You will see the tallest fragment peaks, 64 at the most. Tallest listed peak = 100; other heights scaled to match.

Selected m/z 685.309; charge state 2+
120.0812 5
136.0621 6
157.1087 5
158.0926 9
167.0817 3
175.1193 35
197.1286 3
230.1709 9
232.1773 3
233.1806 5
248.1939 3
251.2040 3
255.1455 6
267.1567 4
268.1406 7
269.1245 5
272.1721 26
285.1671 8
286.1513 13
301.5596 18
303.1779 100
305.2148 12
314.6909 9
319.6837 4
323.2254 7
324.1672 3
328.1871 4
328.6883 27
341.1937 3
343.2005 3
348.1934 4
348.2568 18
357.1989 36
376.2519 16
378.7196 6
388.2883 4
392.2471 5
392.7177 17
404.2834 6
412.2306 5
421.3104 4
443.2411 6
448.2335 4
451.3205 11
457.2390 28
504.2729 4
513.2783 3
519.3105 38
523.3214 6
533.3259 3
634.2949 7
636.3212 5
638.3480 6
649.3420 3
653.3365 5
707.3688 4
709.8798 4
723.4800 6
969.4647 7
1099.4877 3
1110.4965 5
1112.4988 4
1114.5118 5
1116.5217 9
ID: (tmtpro)-AFDS(ph)FDQR, 0.99
Modified residues: a TMTpro tag on the N-terminus and phosphorylation on S4
Matched intensity: 40%
Bonds covered: 5 of 7
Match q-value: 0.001
Taxon: Mus musculus
Order taken from the database: S4-D6
Annotated peaks:
120.0812 5 F immonium
136.0621 6 n/a
157.1087 5 y1-18
158.0926 9 y1-17
167.0817 3 n/a
175.1193 35 y1
197.1286 3 n/a
230.1709 9 n/a
232.1773 3 n/a
233.1806 5 n/a
248.1939 3 n/a
251.2040 3 n/a
255.1455 6 n/a
267.1567 4 n/a
268.1406 7 n/a
269.1245 5 n/a
272.1721 26 n/a
285.1671 8 y2-18
286.1513 13 y2-17
301.5596 18 n/a
303.1779 100 y2
305.2148 12 whole tag
314.6909 9 n/a
319.6837 4 n/a
323.2254 7 n/a
324.1672 3 n/a
328.1871 4 n/a
328.6883 27 n/a
341.1937 3 n/a
343.2005 3 n/a
348.1934 4 n/a
348.2568 18 a1
357.1989 36 n/a
376.2519 16 b1
378.7196 6 n/a
388.2883 4 n/a
392.2471 5 n/a
392.7177 17 n/a
404.2834 6 n/a
412.2306 5 n/a
421.3104 4 n/a
443.2411 6 n/a
448.2335 4 n/a
451.3205 11 n/a
457.2390 28 n/a
504.2729 4 n/a
513.2783 3 n/a
519.3105 38 n/a
523.3214 6 b2
533.3259 3 n/a
634.2949 7 y5-98
636.3212 5 precursor-98(2+)
638.3480 6 b3
649.3420 3 n/a
653.3365 5 n/a
707.3688 4 b4-98
709.8798 4 n/a
723.4800 6 n/a
969.4647 7 b6-98
1099.4877 3 n/a
1110.4965 5 n/a
1112.4988 4 n/a
1114.5118 5 n/a
1116.5217 9 n/a

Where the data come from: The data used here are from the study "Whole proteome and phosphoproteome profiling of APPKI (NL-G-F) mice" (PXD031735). This sample is of Mus musculus origin. Conditions of this sample: material: brain. Enzyme: trypsin. Tandem mass spectra were obtained on Q Exactive HF by means of HCD fragmentation.